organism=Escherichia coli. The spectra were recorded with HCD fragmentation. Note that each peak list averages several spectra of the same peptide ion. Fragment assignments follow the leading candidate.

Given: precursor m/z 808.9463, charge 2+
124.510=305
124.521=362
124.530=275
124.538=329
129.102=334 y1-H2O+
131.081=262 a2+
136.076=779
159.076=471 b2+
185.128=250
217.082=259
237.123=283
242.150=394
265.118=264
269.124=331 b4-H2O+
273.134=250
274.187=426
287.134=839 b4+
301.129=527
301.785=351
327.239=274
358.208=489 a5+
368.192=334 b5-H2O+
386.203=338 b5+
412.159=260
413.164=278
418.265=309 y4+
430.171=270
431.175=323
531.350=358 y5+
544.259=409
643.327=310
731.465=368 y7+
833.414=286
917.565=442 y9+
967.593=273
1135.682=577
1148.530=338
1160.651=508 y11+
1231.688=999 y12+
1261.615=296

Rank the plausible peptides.
- SAAGVADQSVTVLTGIK (99%)

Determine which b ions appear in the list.
b2, b4 and b5.

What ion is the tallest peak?
That's y12+ at m/z 1231.688, in other words the last 12 residues (ADQSVTVLTGIK), charge 1+.

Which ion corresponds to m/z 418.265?
The m/z 418.265 peak is y4+, meaning the last 4 residues (TGIK), charge 1+.